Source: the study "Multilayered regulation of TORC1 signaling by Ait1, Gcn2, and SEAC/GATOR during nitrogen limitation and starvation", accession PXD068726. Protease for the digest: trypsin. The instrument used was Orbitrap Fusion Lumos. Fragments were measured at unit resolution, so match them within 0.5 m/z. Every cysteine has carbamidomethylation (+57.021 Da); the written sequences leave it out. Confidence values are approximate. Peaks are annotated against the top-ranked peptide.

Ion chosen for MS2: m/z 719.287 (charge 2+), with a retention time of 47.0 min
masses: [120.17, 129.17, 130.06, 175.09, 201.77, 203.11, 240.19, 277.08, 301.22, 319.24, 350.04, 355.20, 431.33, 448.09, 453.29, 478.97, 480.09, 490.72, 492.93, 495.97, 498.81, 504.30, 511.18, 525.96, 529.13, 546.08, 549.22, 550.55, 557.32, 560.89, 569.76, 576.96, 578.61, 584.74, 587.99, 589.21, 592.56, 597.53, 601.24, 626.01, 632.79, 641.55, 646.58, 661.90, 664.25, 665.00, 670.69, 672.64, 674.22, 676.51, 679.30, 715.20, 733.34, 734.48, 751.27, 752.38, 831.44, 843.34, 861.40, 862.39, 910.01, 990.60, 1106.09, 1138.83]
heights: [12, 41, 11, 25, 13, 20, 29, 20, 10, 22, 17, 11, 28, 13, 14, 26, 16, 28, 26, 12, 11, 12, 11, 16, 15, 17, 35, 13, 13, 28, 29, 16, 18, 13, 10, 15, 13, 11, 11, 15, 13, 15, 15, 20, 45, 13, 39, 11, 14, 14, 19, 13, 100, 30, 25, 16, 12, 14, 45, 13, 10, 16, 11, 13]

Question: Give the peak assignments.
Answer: [(319.24, "y3 +GSR"), (448.09, "y4 +E"), (549.22, "y5 +T"), (664.25, "y6 +D"), (831.44, "y7 +S[Phospho]"), (203.11, "b2 +SD"), (350.04, "b3 +F"), (478.97, "b4 +E"), (301.22, "y3-H2O"), (733.34, "y7-H3PO4"), (861.40, "y8-H3PO4"), (589.21, "b5-H2O"), (175.09, "y1 or a2"), (670.69, "parent-H3PO4^2"), (120.17, "imm(F)"), (734.48, "y7-H3PO4 iso1"), (862.39, "y8-H3PO4 iso1")]

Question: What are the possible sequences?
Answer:
1. SDFEKS[Phospho]DTEGSR [almost certain]

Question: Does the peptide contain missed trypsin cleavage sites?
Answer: Missed cleavage count: 1; located after K5.

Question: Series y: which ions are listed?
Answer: y3, y4, y5, y6 and y7.

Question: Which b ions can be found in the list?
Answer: b2, b3 and b4.